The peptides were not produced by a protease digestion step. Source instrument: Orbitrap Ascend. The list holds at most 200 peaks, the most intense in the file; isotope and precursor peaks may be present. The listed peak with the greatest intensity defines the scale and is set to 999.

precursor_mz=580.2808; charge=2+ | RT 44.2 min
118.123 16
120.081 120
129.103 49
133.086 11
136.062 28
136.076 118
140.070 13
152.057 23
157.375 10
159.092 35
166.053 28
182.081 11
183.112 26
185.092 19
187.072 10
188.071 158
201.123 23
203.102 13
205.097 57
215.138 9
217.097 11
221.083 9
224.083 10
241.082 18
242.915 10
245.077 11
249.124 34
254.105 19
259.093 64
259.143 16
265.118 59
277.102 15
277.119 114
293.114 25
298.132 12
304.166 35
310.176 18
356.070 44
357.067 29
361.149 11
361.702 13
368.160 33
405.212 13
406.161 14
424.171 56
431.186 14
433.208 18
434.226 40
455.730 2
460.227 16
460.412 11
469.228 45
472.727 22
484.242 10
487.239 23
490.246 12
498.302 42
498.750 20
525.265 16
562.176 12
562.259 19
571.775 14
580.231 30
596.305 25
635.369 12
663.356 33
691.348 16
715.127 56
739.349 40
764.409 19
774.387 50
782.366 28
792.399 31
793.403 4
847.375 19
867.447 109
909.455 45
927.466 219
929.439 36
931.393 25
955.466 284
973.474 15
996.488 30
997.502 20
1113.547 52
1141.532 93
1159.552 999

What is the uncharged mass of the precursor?
Using (m/z − 1.00728) × 2, the mass is 1158.547 Da.

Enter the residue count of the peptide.
Residues: 9.

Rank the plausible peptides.
YEKRGGTYW
Assignment confidence: confident, 99%

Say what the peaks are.
immonium Y = 136.08; immonium W = 159.09; y1 = 205.10; a2 = 265.12; b2 = 293.11; y2 = 368.16; y7++ = 434.23; b8-H2O++ = 469.23; y8++ = 498.75; a6 = 663.36; b6 = 691.35; y6 = 739.35; a7 = 764.41; b7-H2O = 774.39; b7 = 792.40; b7 M+1 = 793.40; y7 = 867.45; a8 = 927.47; b8 = 955.47; y8 = 996.49; parent = 1159.55

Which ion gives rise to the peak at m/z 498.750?
m/z 498.750 represents y8++, namely the last 8 residues (EKRGGTYW), charge 2+.

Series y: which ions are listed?
y1, y2, y6, y7 and y8.

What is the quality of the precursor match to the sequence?
Error in ppm: +1.1 (calculated m/z 580.2802).